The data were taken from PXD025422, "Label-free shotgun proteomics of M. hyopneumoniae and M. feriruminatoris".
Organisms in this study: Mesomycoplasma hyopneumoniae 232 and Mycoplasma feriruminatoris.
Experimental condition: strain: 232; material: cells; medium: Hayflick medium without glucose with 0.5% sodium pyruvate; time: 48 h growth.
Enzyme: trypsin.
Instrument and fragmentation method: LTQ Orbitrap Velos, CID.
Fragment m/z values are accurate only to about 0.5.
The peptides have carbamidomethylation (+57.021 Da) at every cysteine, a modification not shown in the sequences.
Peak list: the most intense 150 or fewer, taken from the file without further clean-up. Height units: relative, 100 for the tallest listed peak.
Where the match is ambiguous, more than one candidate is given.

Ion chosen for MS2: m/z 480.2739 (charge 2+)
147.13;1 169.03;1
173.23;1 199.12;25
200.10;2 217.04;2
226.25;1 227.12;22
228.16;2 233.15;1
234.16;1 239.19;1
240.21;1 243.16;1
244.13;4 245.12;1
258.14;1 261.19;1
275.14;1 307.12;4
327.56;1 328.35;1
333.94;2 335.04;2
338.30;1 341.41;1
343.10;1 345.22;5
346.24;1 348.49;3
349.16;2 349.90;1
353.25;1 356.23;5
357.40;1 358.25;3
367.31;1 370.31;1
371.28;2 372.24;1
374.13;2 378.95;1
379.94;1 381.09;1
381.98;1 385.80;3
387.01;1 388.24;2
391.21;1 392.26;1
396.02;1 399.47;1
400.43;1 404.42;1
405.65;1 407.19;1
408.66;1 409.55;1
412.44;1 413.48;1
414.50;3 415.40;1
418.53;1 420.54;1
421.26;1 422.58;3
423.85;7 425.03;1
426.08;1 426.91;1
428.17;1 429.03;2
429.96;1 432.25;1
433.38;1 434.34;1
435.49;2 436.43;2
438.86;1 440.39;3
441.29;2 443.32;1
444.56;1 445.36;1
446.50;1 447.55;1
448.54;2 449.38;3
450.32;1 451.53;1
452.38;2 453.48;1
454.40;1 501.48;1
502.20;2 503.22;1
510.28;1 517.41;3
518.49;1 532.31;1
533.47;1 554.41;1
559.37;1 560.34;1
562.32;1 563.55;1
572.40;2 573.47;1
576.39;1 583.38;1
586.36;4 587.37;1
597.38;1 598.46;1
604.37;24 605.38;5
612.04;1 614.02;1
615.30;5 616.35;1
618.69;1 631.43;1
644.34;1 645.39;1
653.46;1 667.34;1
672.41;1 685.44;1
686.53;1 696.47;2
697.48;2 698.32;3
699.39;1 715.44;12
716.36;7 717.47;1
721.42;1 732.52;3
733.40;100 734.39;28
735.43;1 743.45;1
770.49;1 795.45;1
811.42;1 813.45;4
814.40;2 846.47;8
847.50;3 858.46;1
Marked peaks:
- y6, 733.40
- y6 isotope, 734.39
- a2, 199.12
- y5, 604.37
- b2, 227.12
- y6-H2O, 715.44
- y7, 846.47
- y7++, 423.85
- y5 isotope, 605.38
- b3, 356.23
- y5-H2O, 586.36
- b7, 813.45
- y4, 517.41
- y7 isotope, 847.50
- y3, 388.24
- b7 isotope, 814.40
- y5-H2O isotope, 587.37
- y4 isotope, 518.49
- b3 isotope, 357.40
Assignment: LLESEIQK (very high)
Molecular formula: C42H74N10O15
Calculated mass: 958.5335 Da
Bonds covered: 6 of 7
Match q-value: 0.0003
Protein's organism: Mesomycoplasma hyopneumoniae
Residues whose order the peaks leave open: I6-Q7